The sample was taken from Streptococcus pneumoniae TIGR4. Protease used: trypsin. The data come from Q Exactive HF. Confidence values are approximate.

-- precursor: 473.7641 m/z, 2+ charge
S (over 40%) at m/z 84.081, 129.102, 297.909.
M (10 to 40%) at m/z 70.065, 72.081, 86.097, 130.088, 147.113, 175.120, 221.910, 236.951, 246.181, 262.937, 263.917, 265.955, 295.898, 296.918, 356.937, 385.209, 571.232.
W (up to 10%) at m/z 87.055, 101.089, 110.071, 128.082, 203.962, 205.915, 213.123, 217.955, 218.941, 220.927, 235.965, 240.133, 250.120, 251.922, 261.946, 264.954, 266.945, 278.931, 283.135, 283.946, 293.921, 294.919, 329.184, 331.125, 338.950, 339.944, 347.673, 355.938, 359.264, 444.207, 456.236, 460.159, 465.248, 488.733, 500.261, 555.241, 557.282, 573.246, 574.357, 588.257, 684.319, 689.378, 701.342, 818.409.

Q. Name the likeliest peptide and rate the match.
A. KEDTNLVK
P(correct): 0.99

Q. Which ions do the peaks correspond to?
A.
72.08 → imm(V)
84.08 → imm(K-17)
86.10 → imm(L/I)
87.06 → imm(N)
129.10 → y1-18
130.09 → y1-17
147.11 → y1
240.13 → b2-18
246.18 → y2
331.13 → internal DTN
359.26 → y3
444.21 → internal DTNL
465.25 → prec-17(2+)
571.23 → b5-17
574.36 → y5
588.26 → b5
684.32 → b6-17
689.38 → y6
701.34 → b6
818.41 → y7

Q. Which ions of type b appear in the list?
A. b5 and b6.

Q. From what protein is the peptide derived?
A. Amino acid ABC transporter, amino acid-binding protein (aatB, A0A0H2UQY7), residues 235 to 242.